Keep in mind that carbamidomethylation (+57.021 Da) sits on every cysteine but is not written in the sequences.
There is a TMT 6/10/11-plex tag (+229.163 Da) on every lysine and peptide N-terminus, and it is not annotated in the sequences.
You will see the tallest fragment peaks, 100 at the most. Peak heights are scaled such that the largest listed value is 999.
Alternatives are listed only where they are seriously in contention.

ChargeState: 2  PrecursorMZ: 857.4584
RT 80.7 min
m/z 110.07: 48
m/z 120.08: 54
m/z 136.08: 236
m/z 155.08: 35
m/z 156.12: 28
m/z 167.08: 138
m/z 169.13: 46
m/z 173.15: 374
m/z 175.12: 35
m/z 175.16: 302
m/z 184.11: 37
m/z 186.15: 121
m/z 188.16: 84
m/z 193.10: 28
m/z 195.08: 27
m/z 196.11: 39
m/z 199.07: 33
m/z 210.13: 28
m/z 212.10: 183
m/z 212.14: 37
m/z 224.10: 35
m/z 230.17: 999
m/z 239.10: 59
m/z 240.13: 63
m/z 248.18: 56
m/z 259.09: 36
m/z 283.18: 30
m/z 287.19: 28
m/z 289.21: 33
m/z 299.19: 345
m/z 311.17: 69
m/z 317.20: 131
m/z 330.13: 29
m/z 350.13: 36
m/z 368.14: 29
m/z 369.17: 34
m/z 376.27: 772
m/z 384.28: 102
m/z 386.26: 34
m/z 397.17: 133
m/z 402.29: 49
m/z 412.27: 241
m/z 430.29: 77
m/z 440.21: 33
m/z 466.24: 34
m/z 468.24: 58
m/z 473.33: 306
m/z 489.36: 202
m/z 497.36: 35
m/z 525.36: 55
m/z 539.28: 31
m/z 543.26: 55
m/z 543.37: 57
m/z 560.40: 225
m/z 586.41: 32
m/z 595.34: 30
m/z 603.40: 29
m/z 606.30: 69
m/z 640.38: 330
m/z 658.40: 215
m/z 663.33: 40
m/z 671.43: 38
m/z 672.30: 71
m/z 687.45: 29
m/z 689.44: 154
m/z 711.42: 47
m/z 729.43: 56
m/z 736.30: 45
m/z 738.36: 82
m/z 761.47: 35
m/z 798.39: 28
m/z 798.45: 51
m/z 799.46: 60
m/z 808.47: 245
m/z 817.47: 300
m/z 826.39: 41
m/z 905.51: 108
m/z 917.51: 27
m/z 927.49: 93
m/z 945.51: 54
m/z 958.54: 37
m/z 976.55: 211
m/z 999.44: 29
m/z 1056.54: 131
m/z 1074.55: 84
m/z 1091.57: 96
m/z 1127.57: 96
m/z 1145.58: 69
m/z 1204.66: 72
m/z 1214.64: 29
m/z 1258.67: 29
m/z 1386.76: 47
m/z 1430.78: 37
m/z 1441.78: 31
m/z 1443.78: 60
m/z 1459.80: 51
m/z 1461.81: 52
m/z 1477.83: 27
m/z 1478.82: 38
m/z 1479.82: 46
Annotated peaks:
230.17	cleaved tag
330.13	internal EEA
369.17	a1
376.27	y1
397.17	b1
412.27	b2-H3PO4
489.36	y2
525.36	b3-H3PO4
543.37	y3-NH3
560.40	y3
595.34	a3
640.38	b4-H3PO4
671.43	y4-H2O
689.44	y4
711.42	b5-H3PO4
738.36	b4
798.45	b6-H3PO4
808.47	precursor-H3PO4^2
905.51	y6
927.49	b7-H3PO4
958.54	y7-H2O
976.55	y7
1056.54	b8-H3PO4
1074.55	y8-NH3
1091.57	y8
1127.57	b9-H3PO4
1204.66	y9
First choice: S[Phospho]LLDASEEAIK (0.99)
Modified residues: phosphorylation on S1; Mass error: +1.1 ppm; Backbone bonds with an ion: 9 of 10; Protein's organism: Homo sapiens; Measured neutral mass: 1712.902 Da; Residues whose order the peaks leave open: S6-E7

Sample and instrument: Sample species: Homo sapiens. Sample conditions: material: biliary tract cancer cells; strain: KKU-100; time: 15 min; extract: Fe(III)-IMAC phosphopeptide enrichment. The enzyme used for digestion was trypsin. MS/MS acquired on Q Exactive.